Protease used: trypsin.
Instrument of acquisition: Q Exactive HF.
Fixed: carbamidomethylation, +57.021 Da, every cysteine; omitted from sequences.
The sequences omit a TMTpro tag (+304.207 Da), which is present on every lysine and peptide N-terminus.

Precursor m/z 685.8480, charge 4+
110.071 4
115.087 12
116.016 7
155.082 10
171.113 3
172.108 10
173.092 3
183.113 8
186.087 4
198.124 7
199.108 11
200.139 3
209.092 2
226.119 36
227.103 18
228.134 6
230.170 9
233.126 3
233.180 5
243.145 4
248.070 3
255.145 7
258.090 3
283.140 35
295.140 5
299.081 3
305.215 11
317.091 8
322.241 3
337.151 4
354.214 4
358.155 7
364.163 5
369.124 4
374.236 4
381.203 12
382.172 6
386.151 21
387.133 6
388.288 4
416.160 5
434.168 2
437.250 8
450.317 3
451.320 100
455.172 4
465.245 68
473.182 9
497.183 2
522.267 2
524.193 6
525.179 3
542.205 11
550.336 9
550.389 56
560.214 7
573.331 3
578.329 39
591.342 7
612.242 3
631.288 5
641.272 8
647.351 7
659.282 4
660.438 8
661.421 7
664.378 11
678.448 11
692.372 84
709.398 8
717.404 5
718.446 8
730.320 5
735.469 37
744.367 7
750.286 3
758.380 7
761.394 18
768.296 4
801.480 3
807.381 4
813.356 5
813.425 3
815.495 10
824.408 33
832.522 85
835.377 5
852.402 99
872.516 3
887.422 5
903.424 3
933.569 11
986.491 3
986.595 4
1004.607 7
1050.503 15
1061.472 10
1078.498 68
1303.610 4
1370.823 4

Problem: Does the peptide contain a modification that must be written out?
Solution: Negative.

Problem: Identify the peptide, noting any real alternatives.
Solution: CLNCPEPQCSSVATPGQVK (prob. 0.99)

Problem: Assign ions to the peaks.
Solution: 451.32: y1, 852.40: b4, 832.52: y5, 692.37: b3, 1078.50: b6, 465.25: b1, 550.39: y2, 578.33: b2, 735.47: y4, 226.12: internal PQ, 283.14: internal PGQ, 824.41: a4, 386.15: internal PQC, 227.10: internal PE, 1050.50: a6, 678.45: y3, 199.11: internal TP, 933.57: y6, 305.22: intact tag, 664.38: a3, 1061.47: b6-NH3, 815.50: y5-NH3, 155.08: internal PG, 550.34: a2, 473.18: internal PQCS, 660.44: y3-H2O, 437.25: a1, 718.45: y4-NH3, 1004.61: y7, 661.42: y3-NH3, 198.12: internal PQ-CO, 560.21: internal PQCSS, 228.13: internal LN, 387.13: internal CPE, 835.38: b4-NH3, 1303.61: b8, 186.09: internal GQ, 659.28: internal PQCSSV, 986.60: y7-H2O, 369.12: internal CPE-H2O, 258.09: internal CP, 612.24: internal PEPQC, 173.09: internal AT, 248.07: internal CS, 171.11: internal VA, 200.14: internal LN-CO, 209.09: internal PE-H2O, 434.17: internal CSSV

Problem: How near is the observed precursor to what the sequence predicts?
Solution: The calculated m/z is 685.8483, so the error is -0.4 ppm.